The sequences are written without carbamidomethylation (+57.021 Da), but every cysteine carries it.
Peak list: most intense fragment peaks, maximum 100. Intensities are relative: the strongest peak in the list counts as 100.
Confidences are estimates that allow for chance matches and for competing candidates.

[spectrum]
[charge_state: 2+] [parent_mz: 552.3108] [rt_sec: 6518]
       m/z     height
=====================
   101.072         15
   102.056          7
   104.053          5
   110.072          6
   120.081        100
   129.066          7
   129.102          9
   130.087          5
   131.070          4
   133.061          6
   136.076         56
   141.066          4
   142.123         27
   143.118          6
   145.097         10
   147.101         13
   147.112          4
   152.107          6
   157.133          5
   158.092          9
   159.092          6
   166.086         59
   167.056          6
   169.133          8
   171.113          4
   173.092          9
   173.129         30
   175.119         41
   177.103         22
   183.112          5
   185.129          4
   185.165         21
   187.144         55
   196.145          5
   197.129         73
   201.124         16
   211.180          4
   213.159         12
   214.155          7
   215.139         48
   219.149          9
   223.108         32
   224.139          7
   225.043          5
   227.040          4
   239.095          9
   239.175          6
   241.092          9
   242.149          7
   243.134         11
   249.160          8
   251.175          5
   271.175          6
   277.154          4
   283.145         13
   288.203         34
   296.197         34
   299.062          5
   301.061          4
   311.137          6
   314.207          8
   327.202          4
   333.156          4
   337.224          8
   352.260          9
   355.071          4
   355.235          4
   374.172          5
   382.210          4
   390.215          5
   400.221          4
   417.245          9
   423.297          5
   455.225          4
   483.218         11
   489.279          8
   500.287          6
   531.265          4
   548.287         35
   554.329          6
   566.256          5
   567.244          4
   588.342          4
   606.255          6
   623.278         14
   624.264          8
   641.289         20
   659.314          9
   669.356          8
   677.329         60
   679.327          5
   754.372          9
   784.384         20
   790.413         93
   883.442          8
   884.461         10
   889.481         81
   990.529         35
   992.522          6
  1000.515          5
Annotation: 175.119 y1 +R, 288.203 y2 +L, 417.245 y3 +E, 548.287 y4 +M, 677.329 y5 +E, 790.413 y6 +L, 889.481 y7 +V, 990.529 y8 +T, 215.139 b2 +IT, 314.207 b3 +V, 158.092 y1-17, 271.175 y2-17, 400.221 y3-17, 531.265 y4-17, 659.314 y5-18, 197.129 b2-18, 296.197 b3-18, 187.144 a2, 173.129 internal TV-28, 183.112 internal TV-18, 185.165 internal VL-28, 201.124 internal TV, 213.159 internal VL, 243.134 internal LE, 374.172 internal LEM, 102.056 imm(E), 104.053 imm(M)
Potential peptides:
* ITVLEMELR (almost certain)
Molecular formula: C48H86N12O15S; Calculated mass: 1102.6056 Da; Mass error: +1.3 ppm; Share of listed intensity explained: 50%; Measured neutral mass: 1102.607 Da

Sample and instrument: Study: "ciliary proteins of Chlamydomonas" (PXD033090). Sample source (organism): Chlamydomonas reinhardtii. Sample details: strain: 21gr (CC-1690, mt+); genotype: wild type; material: cilia. Protease used: trypsin. Acquisition details: instrument Q Exactive HF, fragmentation HCD.